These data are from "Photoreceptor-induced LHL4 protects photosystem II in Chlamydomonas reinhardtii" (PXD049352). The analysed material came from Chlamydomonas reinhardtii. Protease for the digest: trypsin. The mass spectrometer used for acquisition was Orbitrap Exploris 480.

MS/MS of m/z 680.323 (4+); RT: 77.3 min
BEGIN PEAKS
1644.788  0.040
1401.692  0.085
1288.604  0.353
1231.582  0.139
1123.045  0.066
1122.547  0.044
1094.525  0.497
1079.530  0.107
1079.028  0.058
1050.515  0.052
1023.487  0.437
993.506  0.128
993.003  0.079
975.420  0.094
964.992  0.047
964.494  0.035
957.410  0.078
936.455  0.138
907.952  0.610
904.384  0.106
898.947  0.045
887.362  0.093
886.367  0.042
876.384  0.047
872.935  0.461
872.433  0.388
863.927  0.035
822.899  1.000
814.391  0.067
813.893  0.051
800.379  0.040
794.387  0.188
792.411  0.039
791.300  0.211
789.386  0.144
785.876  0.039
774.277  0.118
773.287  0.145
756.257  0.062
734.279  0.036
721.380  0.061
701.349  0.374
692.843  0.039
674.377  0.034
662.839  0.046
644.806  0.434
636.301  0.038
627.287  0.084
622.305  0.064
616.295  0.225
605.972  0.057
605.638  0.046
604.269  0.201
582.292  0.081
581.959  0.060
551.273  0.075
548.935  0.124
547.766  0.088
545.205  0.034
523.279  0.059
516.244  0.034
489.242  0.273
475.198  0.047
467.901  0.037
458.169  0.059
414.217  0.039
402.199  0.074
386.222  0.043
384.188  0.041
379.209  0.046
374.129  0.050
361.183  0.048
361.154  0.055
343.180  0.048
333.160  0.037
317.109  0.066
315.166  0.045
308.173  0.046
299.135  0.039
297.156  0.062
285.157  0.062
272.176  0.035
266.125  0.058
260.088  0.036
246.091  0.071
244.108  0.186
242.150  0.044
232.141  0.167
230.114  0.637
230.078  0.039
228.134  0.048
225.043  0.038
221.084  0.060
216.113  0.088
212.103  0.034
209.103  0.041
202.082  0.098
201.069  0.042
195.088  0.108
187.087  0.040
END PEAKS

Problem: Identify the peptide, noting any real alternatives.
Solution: TGAMNSGDGIAVGWLGHASFK(cam)DQEGR [strong, 90%]

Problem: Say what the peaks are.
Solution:
- y14^2+, 822.899
- b3, 230.114
- y16^2+, 907.952
- y9, 1094.525
- y15^2+ isotope, 872.935
- y8, 1023.487
- y11^2+, 644.806
- y15^2+, 872.433
- y12^2+, 701.349
- y11, 1288.604
- y4, 489.242
- y10^2+, 616.295
- b9, 791.300
- y5, 604.269
- y13^2+, 794.387
- GW internal, 244.108
- y2, 232.141
- b9-18, 773.287
- y6, 789.386
- y10, 1231.582
- y7, 936.455
- y18^2+ isotope, 993.506
- y14^3+, 548.935
- b9-17, 774.277
- GH internal, 195.088
- y20^2+ isotope, 1079.530
- b10, 904.384
- NS internal, 202.082
- b11, 975.420
- b10-17, 887.362
- GW-28 internal, 216.113
- y9^2+, 547.766
- y12, 1401.692
- y15^3+ isotope, 582.292
- y18^2+, 993.003
- b11-18, 957.410
- MN internal, 246.091
- y14-17^2+, 814.391
- SGDG internal, 317.109
- y21^2+ isotope, 1123.045
- y15^3+, 581.959
- b5-17, 458.169
- y20^2+, 1079.028
- GHA internal, 266.125
- y16^3+ isotope, 605.972
- b4, 361.154
- y19^2+, 1050.515
- y14-18^2+, 813.893
- NSGD internal, 374.129
- AVG internal, 228.134
- y3, 361.183
- y17^2+ isotope, 964.992
- a10, 876.384
- b5, 475.198
- LGH internal, 308.173
- LGHA internal, 379.209
- y16^3+, 605.638
- y16-18^2+, 898.947
- GIA internal, 242.150
- y21^2+, 1122.547
- b10-18, 886.367
- HA internal, 209.103
- y14, 1644.788
- AVGW internal, 414.217
- y13-17^2+, 785.876
- GDG internal, 230.078
- y12^3+, 467.901
- a4, 333.160
- SGD internal, 260.088
- b8, 734.279
- y15-17^2+, 863.927
- y17^2+, 964.494
- b6-17, 545.205
- b3-18, 212.103